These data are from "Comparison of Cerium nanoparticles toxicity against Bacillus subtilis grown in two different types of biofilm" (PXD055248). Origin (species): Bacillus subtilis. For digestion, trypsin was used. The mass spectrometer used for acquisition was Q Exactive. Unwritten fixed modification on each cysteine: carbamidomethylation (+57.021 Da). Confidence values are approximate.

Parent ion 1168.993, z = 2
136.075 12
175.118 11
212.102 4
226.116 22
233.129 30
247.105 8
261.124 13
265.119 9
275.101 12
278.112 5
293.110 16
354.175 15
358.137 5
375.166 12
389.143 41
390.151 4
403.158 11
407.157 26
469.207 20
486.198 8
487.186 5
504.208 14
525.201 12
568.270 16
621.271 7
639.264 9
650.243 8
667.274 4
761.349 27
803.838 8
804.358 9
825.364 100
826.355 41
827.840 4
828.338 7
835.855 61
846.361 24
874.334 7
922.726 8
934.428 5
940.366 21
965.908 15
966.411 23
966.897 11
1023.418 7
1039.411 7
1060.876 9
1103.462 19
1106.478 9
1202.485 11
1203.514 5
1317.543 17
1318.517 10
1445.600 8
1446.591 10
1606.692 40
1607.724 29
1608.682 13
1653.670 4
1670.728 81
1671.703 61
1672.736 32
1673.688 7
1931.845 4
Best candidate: EYNPYPQQDVYDPYQM[Oxidation]DR
Confidence: 98%
Other possibilities: -
Modifications: oxidation on M16; Molecular formula: C103H141N25O36S; Monoisotopic mass: 2335.9692 Da; Explained intensity: 57%; Cleavages seen: 10 of 17; Taxon: Bacillus subtilis; Measured neutral mass: 2335.971 Da; Termini: one end was not made by the enzyme
Interpreted peaks: imm Y at 136.075 | y1 at 175.118 | internal NP at 212.102 | internal PY-CO at 233.129 | internal PY at 261.124 | a2 at 265.119 | b2-H2O at 275.101 | internal YN at 278.112 | b2 at 293.110 | internal PQQ at 354.175 | internal YNP at 375.166 | b3-H2O at 389.143 | b3 at 407.157 | internal PQQD at 469.207 | b4-H2O at 486.198 | b4-NH3 at 487.186 | b4 at 504.208 | internal PQQDV at 568.270 | b5-NH3 at 650.243 | b5 at 667.274 | y6 at 825.364 | y13^2 at 835.855 | y7 at 940.366 | y15^2 at 965.908 | y15^2 isotope at 966.411 | y8 at 1103.462 | y10 at 1317.543 | y11 at 1445.600 | y11 isotope at 1446.591 | y13-NH3 at 1653.670 | y13 at 1670.728